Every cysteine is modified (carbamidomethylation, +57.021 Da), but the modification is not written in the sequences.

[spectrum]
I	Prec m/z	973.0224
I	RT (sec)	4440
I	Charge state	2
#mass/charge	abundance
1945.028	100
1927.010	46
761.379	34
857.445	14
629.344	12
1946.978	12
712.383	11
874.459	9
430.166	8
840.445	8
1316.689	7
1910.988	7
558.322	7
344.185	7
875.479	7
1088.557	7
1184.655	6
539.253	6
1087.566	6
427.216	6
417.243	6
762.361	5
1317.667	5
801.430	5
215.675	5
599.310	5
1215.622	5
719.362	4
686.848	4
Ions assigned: y3 +LER 417.243 | y6 +TNE 761.379 | y7 +I 874.459 | y9 +NV 1087.566 | y10 +Q 1215.622 | y11 +T 1316.689 | y14²⁺ +LTA 801.430 | b3 +ITE 344.185 | b5 +LT 558.322 | b6 +A 629.344 | b11 1184.655 | y7-NH3 857.445 | y10-H2O²⁺ 599.310 | b7-H2O 712.383 | b8-H2O 840.445 | precursor 1945.028
Peptide candidates:
1. ITELTATQNVITNELER 99%
Monoisotopic mass: 1944.0164 Da
Cleavages seen: 8 of 16
Measured neutral mass: 1944.030 Da
Order taken from the database: I1-E3, L4-T5, N9-V10, T12-E14, L15-R17

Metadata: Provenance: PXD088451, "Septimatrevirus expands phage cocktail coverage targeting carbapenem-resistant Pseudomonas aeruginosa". Proteolytic enzyme: trypsin. Data were collected on timsTOF HT.